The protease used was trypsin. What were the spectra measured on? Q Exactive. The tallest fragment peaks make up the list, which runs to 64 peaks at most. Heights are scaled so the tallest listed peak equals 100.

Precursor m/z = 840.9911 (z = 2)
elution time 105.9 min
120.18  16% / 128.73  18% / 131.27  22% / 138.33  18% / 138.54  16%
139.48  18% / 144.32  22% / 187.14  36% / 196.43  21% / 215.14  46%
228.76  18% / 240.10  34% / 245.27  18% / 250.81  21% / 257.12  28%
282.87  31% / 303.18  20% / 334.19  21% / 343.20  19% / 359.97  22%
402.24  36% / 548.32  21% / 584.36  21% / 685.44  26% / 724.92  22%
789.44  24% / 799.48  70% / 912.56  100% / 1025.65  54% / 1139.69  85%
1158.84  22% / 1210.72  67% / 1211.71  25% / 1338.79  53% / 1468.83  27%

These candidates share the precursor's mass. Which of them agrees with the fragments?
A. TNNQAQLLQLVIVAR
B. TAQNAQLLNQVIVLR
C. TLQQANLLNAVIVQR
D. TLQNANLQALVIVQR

Chosen: C (TLQQANLLNAVIVQR). Per candidate, the matched b and y ions number 0 for A, 0 for B, 11 for C and 5 for D.

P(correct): 99%
Peaks accounted for:
y8	912.56
y10	1139.69
y7	799.48
y11	1210.72
y9	1025.65
y12	1338.79
b2	215.14
y3	402.24
a2	187.14
internal QQ	257.12
y6	685.44
y2	303.18
b3	343.20